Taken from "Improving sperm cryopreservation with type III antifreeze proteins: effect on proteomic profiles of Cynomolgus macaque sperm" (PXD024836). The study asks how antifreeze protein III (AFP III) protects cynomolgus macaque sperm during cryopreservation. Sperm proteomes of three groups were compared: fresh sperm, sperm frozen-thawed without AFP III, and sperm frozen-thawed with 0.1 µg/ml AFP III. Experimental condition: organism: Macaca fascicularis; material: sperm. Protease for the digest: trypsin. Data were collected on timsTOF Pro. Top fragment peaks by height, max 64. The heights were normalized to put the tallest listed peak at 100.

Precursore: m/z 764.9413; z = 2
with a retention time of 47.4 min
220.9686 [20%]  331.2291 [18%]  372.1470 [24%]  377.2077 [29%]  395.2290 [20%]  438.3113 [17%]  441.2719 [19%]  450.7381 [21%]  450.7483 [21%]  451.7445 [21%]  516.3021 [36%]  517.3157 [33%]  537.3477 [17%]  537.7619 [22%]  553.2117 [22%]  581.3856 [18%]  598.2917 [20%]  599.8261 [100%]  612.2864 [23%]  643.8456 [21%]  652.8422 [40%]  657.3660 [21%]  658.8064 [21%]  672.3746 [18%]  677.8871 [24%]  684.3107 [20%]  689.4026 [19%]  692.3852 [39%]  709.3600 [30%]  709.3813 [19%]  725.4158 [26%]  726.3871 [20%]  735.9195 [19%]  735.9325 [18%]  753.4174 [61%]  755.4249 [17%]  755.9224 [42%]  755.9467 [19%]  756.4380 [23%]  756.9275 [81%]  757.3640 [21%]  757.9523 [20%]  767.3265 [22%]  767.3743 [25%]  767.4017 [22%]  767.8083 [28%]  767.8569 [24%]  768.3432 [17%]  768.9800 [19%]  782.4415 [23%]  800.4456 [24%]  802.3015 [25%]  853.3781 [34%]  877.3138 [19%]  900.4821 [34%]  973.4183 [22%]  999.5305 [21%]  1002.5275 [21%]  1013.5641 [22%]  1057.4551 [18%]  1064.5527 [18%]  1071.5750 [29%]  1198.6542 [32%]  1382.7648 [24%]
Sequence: RPLVASEFLGQLAK
Chance of being right: 90%
Close rivals: nothing close
Mass error: -6.1 ppm
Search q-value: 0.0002
Residues whose order the peaks leave open: R1-A5, S6-E7, G10-Q11, L12-A13
Fragment matches: 599.8261 b11^2, 753.4174 b7, 516.3021 y5, 900.4821 b8, 1198.6542 b11, 377.2077 b7^2, 677.8871 y13-H2O^2, 1382.7648 b13, 756.4380 p-NH3^2, 1013.5641 b9, 450.7483 b8^2, 755.9467 p-H2O^2, 331.2291 y3, 537.3477 b5